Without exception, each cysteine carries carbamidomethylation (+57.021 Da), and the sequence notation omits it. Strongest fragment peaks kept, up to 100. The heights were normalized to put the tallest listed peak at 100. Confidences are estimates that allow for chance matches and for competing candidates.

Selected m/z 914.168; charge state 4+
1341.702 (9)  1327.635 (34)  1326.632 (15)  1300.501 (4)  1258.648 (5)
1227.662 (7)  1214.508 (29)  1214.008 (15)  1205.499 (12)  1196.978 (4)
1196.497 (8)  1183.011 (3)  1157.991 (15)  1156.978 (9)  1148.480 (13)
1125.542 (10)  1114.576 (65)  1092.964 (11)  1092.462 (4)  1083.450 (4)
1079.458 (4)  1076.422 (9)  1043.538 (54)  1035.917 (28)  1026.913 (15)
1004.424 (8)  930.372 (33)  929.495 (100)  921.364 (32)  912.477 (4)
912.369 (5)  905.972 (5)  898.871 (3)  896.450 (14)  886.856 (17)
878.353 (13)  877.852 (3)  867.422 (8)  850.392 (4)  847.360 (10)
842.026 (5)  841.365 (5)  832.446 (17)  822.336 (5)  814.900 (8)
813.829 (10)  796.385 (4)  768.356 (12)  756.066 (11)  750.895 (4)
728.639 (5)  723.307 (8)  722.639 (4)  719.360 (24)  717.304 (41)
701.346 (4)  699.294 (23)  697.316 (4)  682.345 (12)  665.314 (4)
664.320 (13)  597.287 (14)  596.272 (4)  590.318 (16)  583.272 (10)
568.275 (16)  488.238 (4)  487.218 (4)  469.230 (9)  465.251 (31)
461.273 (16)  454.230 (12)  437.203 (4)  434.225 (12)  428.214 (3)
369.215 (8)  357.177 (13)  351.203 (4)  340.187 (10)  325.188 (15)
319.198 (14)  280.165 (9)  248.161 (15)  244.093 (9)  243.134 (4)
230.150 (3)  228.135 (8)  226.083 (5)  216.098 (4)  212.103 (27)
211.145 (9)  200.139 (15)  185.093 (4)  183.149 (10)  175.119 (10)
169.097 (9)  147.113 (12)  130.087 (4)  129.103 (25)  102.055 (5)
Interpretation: ETKENDPM(ox)DSHQSQESPNLENIANPLEENVTK, 99%
Modifications: oxidation on M8 | Chemical formula: C149H237N43O62S | Share of listed intensity explained: 73% | Bonds covered: 20 of 31 | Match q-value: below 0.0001 | Protein match: Calmin (CLMN, Q96JQ2) | Measured neutral mass: 3652.643 Da | Stretches of unproven order: E1-E4, N5-D6, P7-D9, S10-H11, Q12-Q14, P17-N18, N29-V30
Peak labels: 102.055 a1 | 129.103 y1-H2O | 130.087 y1-NH3 | 147.113 y1 | 183.149 internal PL-CO | 185.093 internal SP | 200.139 internal NL-CO | 211.145 internal PL | 212.103 internal PN | 216.098 internal QS | 226.083 internal EN-H2O | 228.135 internal NL | 230.150 y2-H2O | 243.134 internal LE | 244.093 internal EN | 248.161 y2 | 325.188 internal PNL | 340.187 internal PLE | 357.177 internal NLE | 428.214 internal ENIA | 454.230 internal PNLE | 461.273 y4 | 465.251 y8++ | 469.230 internal PLEE | 487.218 internal KEND | 488.238 b4 | 568.275 internal PNLEN | 583.272 internal PLEEN | 590.318 y5 | 682.345 internal PLEENV | 699.294 b6-H2O | 701.346 y6-H2O | 717.304 b6 | 719.360 y6 | 728.639 b19+++ | 813.829 b14-NH3++ | 822.336 b14++ | 832.446 y7 | 847.360 b22+++ | 877.852 b15-H2O++ | 886.856 b15++ | 912.477 y8-NH3 | 921.364 b16-H2O++ | 929.495 y8 | 930.372 b16++ | 1026.913 b18-H2O++ | 1035.917 b18++ | 1043.538 y9 | 1076.422 b9 | 1083.450 b19-H2O++ | 1092.462 b19++ | 1114.576 y10 | 1148.480 b20-NH3++ | 1156.978 b20++ | 1205.499 b21-NH3++ | 1214.008 b21++ | 1214.508 b21++ iso1 | 1227.662 y11 | 1300.501 b11 | 1341.702 y12

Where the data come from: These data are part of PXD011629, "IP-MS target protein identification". Sample details: material: SDS-PAGE gel band of immunoprecipitate; treatment: immunoprecipitation with monoclonal antibody; extract: antibody pull-down, in-gel digest. The protease used was trypsin. Ions fragmented via HCD.